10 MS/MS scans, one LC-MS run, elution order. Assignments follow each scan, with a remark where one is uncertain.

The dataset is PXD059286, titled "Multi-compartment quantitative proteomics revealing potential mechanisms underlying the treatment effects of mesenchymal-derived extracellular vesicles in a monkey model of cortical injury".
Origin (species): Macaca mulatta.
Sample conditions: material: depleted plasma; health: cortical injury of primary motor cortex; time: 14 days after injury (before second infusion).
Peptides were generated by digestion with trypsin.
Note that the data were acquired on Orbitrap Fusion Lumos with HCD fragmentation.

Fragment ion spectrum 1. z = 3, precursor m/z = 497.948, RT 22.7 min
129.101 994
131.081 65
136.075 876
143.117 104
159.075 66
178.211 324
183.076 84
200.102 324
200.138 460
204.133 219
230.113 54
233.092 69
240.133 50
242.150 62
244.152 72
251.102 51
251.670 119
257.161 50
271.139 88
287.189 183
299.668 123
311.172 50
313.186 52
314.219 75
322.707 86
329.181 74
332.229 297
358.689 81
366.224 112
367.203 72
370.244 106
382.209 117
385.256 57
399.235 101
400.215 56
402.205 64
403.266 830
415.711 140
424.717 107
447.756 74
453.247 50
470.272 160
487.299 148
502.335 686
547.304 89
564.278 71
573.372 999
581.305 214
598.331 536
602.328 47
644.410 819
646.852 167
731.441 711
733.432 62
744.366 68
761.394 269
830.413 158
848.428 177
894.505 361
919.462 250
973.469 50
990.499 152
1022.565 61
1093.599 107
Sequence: AKAQAQYSAAVAKGK [0.99]
Share of listed intensity explained: 91%
Fragment ions: {"573.372": "y6+", "129.101": "y1-H2O+", "136.075": "imm Y", "403.266": "y4+", "644.410": "y7+", "731.441": "y8+", "502.335": "y5+", "598.331": "b6+", "200.138": "b2+", "894.505": "y9+", "200.102": "int. AQ", "332.229": "y3+", "761.394": "b7+", "919.462": "b9+", "204.133": "y2+", "581.305": "b6-NH3+", "287.189": "y6++", "848.428": "b8+", "646.852": "y13++", "470.272": "b5+", "830.413": "b8-H2O+", "990.499": "b10+", "415.711": "b8-H2O++", "299.668": "b6++", "251.670": "y5++", "382.209": "b4-NH3+", "366.224": "y8++", "1093.599": "y11+", "424.717": "b8++", "370.244": "int. AVAK", "399.235": "b4+", "547.304": "y11++", "271.139": "int. AQA", "322.707": "y7++", "314.219": "y3-H2O+", "329.181": "int. SAAV", "447.756": "y9++", "233.092": "int. YS-H2O", "744.366": "b7-NH3+", "159.075": "int. SA", "131.081": "int. SA-CO", "242.150": "int. AAV", "1022.565": "y10+", "385.256": "y4-H2O+", "230.113": "int. SAA", "313.186": "int. AAVA", "251.102": "int. YS", "257.161": "int. AKG", "453.247": "b5-NH3+", "973.469": "b10-NH3+", "602.328": "y12-H2O++"}

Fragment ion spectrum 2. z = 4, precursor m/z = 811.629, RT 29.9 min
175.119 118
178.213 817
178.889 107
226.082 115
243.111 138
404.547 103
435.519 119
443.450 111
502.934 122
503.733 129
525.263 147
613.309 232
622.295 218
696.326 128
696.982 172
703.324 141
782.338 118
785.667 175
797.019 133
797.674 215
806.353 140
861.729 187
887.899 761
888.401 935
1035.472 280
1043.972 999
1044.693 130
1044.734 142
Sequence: NQQKNPGTSTTPSQPNSAGVQDTEMGPC[+57.0215]RR [0.60]; else anything else [0.40]
Fragment ions: {"1043.972": "y19++", "888.401": "y16++ 13C", "887.899": "y16++", "1035.472": "y19-NH3++", "613.309": "b5+", "703.324": "y12++", "243.111": "b2+", "503.733": "y8++", "696.326": "y19+++", "175.119": "y1+", "226.082": "b2-NH3+"}

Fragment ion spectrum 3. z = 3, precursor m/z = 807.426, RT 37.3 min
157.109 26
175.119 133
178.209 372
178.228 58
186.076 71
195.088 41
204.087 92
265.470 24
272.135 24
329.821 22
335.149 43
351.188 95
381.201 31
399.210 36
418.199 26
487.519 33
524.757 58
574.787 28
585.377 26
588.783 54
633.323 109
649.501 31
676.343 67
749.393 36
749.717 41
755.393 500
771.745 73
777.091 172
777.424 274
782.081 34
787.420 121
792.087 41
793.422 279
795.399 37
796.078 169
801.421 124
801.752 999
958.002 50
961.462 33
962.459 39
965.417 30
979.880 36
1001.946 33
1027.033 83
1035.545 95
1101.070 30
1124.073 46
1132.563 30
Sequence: GHRPFHC[+57.0215]RQPGSVYRLPSLR [0.90]
Share of listed intensity explained: 35%
Fragment ions: {"801.752": "prec-NH3+++", "175.119": "y1+", "801.421": "prec-H2O+++", "351.188": "b3+", "1035.545": "y17++", "1027.033": "y17-NH3++", "524.757": "b8++", "588.783": "b9++", "195.088": "b2+", "157.109": "y1-H2O+", "585.377": "y5+"}

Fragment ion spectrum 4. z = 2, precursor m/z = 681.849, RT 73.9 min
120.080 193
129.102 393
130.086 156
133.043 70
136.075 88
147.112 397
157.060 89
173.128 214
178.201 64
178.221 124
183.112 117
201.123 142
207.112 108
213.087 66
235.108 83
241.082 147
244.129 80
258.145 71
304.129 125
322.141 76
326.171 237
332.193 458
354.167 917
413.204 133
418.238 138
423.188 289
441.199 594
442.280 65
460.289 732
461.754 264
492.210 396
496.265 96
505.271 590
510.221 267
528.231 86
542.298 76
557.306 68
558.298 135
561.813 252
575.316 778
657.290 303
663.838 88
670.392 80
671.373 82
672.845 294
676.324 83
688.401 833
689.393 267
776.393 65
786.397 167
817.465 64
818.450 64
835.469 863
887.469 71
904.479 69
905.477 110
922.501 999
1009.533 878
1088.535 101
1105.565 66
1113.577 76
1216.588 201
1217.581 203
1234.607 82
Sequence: [-17.0265]-QELSSFIDKGQK [0.99]
Share of listed intensity explained: 85%; Source protein: Vitamin D-binding protein (GC, F6WR51)
Fragment ions: {"922.501": "y8+", "354.167": "b3+", "1009.533": "y9+", "835.469": "y7+", "688.401": "y6+", "575.316": "y5+", "460.289": "y4+", "441.199": "b4+", "505.271": "y9++", "332.193": "y3+", "147.112": "y1+", "129.102": "y1-H2O+", "657.290": "b6-H2O+", "672.845": "prec-H2O++", "423.188": "b4-H2O+", "510.221": "b5-H2O+", "461.754": "y8++", "561.813": "y10++", "326.171": "a3+", "173.128": "int. LS-CO", "1216.588": "b11+", "120.080": "imm F", "130.086": "y1-NH3+", "241.082": "b2+", "201.123": "int. LS", "418.238": "y7++", "413.204": "a4+", "304.129": "int. SSF-H2O", "183.112": "int. LS-H2O", "905.477": "y8-NH3+", "207.112": "int. SF-CO", "1088.535": "b10+", "496.265": "y9-H2O++", "528.231": "b5+", "235.108": "int. SF", "671.373": "y6-NH3+", "244.129": "int. DK", "670.392": "y6-H2O+", "322.141": "int. SSF", "258.145": "y2-NH3+", "557.306": "y5-H2O+", "213.087": "a2+", "442.280": "y4-H2O+", "817.465": "y7-H2O+", "818.450": "y7-NH3+"}

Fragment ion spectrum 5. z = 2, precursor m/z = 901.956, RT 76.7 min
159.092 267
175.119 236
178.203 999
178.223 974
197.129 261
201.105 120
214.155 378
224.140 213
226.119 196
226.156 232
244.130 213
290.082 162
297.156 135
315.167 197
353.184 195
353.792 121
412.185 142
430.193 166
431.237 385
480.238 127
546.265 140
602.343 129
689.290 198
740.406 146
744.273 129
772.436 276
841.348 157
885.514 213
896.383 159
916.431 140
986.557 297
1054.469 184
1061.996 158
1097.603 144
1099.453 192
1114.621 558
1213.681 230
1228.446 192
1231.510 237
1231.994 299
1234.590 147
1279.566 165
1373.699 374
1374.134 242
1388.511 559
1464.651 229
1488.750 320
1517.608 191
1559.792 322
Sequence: DKADC[+57.0215]VQTLLLDQQR [0.99]
Share of listed intensity explained: 38%
Fragment ions: {"1114.621": "y9+", "431.237": "y3+", "1373.699": "y11+", "1559.792": "y13+", "1488.750": "y12+", "986.557": "y8+", "772.436": "y6+", "175.119": "y1+", "1213.681": "y10+", "244.130": "b2+", "885.514": "y7+", "689.290": "b6+", "315.167": "b3+", "226.119": "b2-H2O+", "430.193": "b4+", "1097.603": "y9-NH3+", "412.185": "b4-H2O+", "546.265": "y4+", "297.156": "b3-H2O+"}

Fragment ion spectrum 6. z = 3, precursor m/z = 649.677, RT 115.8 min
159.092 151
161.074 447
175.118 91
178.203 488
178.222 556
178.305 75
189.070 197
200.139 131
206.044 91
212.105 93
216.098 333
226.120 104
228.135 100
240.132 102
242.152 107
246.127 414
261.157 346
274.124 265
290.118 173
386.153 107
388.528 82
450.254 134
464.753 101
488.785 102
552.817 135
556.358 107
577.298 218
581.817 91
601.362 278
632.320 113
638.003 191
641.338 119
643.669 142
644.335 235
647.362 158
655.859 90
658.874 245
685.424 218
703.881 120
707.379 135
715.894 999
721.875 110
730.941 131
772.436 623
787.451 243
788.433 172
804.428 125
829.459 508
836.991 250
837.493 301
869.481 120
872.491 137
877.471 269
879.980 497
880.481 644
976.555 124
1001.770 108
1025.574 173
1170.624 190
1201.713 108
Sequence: GMTNINDGLLRGISMLNK [0.90]
Share of listed intensity explained: 42%
Fragment ions: {"715.894": "y13++", "880.481": "y16++ 13C", "772.436": "y14++", "829.459": "y15++", "879.980": "y16++", "161.074": "a2+", "261.157": "y2+", "601.362": "y11++", "658.874": "y12++", "189.070": "b2+", "290.118": "b3+", "643.669": "prec-H2O+++", "707.379": "y13-NH3++", "721.875": "b14++", "1201.713": "y11+", "386.153": "b4-H2O+"}

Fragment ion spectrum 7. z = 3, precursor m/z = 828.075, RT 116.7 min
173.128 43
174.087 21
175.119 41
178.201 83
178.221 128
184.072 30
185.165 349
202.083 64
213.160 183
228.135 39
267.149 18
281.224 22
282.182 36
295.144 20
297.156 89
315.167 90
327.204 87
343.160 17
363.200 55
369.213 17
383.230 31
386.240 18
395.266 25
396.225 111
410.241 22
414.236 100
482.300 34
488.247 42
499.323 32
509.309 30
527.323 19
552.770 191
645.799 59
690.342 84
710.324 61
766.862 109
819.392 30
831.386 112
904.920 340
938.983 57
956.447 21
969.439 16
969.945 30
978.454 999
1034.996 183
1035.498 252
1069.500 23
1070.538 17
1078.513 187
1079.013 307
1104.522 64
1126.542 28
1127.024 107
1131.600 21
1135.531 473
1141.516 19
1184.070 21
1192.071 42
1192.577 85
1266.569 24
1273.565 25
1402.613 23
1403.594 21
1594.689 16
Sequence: VLNSIFFELEADEREPTESTR [0.99]
Share of listed intensity explained: 89%; Source protein: Angiotensinogen (AGT, G7MFR4)
Fragment ions: {"978.454": "y16++", "1135.531": "y19++", "185.165": "a2+", "904.920": "y15++", "1079.013": "y18++ 13C", "1035.498": "y17++ 13C", "552.770": "y9++", "1078.513": "y18++", "213.160": "b2+", "1034.996": "y17++", "831.386": "y14++", "396.225": "b4-H2O+", "766.862": "y13++", "1127.024": "y19-NH3++", "414.236": "b4+", "315.167": "int. LNS", "297.156": "int. LNS-H2O", "327.204": "b3+", "1192.577": "y20++ 13C", "690.342": "y6+", "1104.522": "y9+", "202.083": "int. NS", "710.324": "y12++", "645.799": "y11++", "363.200": "y3+", "488.247": "y8++", "1192.071": "y20++", "175.119": "y1+", "228.135": "int. LN", "499.323": "a5+", "819.392": "y7+", "184.072": "int. NS-H2O", "509.309": "b5-H2O+", "969.945": "y16-NH3++", "1126.542": "y19-H2O++", "1273.565": "y11-NH3+", "1402.613": "y12-NH3+", "1069.500": "y18-H2O++", "174.087": "int. NS-CO", "295.144": "int. FF", "527.323": "b5+", "386.240": "a4+", "267.149": "int. FF-CO", "969.439": "y16-H2O++"}

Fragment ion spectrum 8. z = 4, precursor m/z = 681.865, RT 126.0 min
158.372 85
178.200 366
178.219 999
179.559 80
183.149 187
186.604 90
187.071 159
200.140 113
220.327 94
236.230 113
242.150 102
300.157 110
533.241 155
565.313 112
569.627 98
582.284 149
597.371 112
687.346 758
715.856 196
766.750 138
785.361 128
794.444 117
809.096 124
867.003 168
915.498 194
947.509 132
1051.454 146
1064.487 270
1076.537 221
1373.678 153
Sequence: GEIQDILQKVNIPLVTNEEC[+57.0215]QKR [0.60]; else anything else [0.40]
Fragment ions: {"687.346": "y11++", "1064.487": "y8+", "187.071": "b2+", "1373.678": "y11+", "582.284": "y9++", "809.096": "y20+++", "300.157": "b3+"}

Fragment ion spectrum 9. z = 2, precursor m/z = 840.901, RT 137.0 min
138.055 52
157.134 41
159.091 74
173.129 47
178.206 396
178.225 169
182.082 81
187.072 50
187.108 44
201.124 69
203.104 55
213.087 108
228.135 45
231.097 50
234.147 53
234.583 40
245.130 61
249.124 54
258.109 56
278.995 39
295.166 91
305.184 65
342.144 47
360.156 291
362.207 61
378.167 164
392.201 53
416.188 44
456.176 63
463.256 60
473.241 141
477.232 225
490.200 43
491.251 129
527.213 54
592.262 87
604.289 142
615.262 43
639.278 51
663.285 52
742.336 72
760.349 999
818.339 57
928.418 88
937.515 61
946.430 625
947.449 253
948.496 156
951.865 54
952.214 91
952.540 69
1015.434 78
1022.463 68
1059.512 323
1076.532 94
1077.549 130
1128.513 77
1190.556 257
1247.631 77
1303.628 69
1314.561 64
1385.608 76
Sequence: ETFLMLWPADGDASK [0.99]
Share of listed intensity explained: 58%
Fragment ions: {"760.349": "y8+", "946.430": "y9+", "1059.512": "y10+", "360.156": "b3-H2O+", "1190.556": "y11+", "477.232": "y5+", "378.167": "b3+", "473.241": "b4-H2O+", "491.251": "b4+", "213.087": "b2-H2O+", "928.418": "y9-H2O+", "592.262": "y6+", "159.091": "imm W", "742.336": "y8-H2O+", "1303.628": "y12+", "305.184": "y3+", "456.176": "int. PADGD", "362.207": "int. TFL", "463.256": "a4+", "203.104": "a2+", "249.124": "int. TF", "527.213": "int. PADGDA", "392.201": "int. FLM", "234.147": "y2+", "231.097": "b2+", "187.072": "int. AD"}

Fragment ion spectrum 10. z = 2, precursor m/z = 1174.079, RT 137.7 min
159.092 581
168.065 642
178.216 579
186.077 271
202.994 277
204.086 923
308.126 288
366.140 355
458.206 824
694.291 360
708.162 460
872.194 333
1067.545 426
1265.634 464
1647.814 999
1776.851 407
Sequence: DVWGIEGPIDAAFTRINC[+57.0215]QGK [0.60]; else anything else [0.40]
Fragment ions: {"1647.814": "y15+", "458.206": "b4+", "159.092": "imm W", "1265.634": "y11+", "1776.851": "y16+"}